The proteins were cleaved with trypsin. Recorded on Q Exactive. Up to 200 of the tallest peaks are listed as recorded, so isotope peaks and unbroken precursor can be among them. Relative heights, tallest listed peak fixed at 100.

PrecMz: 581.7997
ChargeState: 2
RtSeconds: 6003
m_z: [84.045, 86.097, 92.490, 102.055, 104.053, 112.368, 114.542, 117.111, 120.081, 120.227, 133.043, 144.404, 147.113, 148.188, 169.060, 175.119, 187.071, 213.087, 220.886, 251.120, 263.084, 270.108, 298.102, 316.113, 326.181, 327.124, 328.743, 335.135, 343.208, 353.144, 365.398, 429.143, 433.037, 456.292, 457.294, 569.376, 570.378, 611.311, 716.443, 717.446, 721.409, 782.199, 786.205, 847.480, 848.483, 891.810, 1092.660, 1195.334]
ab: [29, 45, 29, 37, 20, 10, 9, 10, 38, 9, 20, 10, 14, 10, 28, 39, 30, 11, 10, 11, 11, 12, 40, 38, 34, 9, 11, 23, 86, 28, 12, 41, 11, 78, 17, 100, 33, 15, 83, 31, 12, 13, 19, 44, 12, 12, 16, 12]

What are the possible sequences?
{"EGEMFLLPAR": 0.99}

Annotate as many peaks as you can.
Imm-E-18 84.045; Imm-L/I 86.097; a1 102.055; Imm-M 104.053; Imm-F 120.081; b2-18 169.060; y1 175.119; b2 187.071; b3-18 298.102; b3 316.113; y3-17 326.181; y3 343.208; b4-18 429.143; y4 456.292; y4+i 457.294; y5 569.376; y5+i 570.378; y6 716.443; y6+i 717.446; y7 847.480; y7+i 848.483

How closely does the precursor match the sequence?
The expected m/z is 581.7999, making the error -0.3 ppm.